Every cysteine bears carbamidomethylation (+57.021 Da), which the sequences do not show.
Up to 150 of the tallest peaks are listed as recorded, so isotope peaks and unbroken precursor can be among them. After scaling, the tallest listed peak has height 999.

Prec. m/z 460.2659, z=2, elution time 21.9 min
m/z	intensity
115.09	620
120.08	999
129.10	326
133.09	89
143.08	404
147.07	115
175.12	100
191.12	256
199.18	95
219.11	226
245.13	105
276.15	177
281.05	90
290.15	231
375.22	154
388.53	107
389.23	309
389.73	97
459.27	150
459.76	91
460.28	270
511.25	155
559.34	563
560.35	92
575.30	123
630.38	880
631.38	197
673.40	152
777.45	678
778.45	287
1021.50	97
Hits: {"AAFAAIVEK": "99%"}
Modified residues: none; Calculated monoisotopic mass: 918.5175 Da; Error: -0.2 ppm; Bond coverage: 5 of 8; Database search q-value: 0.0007; Neutral mass: 918.517 Da
Fragment assignments: 115.09 (a2) | 120.08 (imm(F)) | 129.10 (y1-H2O) | 143.08 (b2) | 191.12 (AF-CO internal) | 219.11 (AF internal) | 276.15 (y2) | 290.15 (b3) | 375.22 (y3) | 389.23 (y7^2+) | 389.73 (y7^2+ 13C) | 559.34 (y5) | 560.35 (y5 13C) | 630.38 (y6) | 631.38 (y6 13C) | 777.45 (y7) | 778.45 (y7 13C)

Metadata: Proteolytic enzyme: trypsin. Data acquired on Orbitrap Astral.